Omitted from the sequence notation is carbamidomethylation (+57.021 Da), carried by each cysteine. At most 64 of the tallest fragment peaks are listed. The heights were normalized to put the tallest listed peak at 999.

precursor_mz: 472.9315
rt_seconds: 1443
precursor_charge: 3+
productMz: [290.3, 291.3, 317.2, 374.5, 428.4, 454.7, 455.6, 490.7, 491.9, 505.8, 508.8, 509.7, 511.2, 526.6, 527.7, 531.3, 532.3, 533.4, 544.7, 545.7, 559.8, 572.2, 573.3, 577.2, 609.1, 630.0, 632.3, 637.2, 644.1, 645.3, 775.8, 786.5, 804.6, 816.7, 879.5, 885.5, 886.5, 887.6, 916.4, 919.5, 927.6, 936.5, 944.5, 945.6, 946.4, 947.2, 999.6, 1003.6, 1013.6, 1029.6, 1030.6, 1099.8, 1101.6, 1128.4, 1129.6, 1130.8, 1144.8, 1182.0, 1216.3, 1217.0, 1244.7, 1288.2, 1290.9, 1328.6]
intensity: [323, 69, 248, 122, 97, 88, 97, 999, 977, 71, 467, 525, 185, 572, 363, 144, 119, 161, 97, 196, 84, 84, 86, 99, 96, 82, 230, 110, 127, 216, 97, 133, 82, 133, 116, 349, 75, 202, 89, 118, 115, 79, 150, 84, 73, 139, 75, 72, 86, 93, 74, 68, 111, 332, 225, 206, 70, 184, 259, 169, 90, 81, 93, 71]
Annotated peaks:
z3 +DAK 317.2
z5 +LT 531.3
z6 +T 632.3
z8 +RP 885.5
z9 +K 1013.6
z10 +D 1128.4
z12(2+) +GS 637.2
c3 +KGS 290.3
c5 +DK 533.4
c7 +RP 786.5
c8 +T 887.6
c10 +LT 1101.6
c11(2+) +D 609.1
Leading candidate: KGSDKRPTLTDAK
Chance of being right: 99%
PTMs: none; Elemental formula: C59H105N19O21; Calculated mass: 1415.7732 Da; Precursor error: -0.4 ppm; Explained intensity: 22%; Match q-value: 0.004; Protein match: Diacylglycerol kinase beta (Dgkb, Q6NS52); Location: 687-699; Residues the ladder does not order: G2-S3, R6-P7, L9-T10, A12-K13

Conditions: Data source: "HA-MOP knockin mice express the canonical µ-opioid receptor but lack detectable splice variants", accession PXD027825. Species: Mus musculus. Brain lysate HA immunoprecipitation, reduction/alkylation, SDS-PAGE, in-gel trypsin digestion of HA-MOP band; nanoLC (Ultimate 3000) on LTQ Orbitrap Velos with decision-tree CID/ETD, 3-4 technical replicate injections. Sample conditions: material: brain HA immunoprecipitate, HA-MOP gel band; genotype: HA-MOP knock-in (HA-tagged Oprm1); treatment: etonitazene; dose: 30 µg/kg i.p; time: 30 min; extract: anti-HA immunoprecipitation, in-gel tryptic digest. The protease here was trypsin. For these measurements the instrument was LTQ Orbitrap Velos and fragmentation was done by ETD. Fragment masses are of low resolution, good to about 0.5 m/z.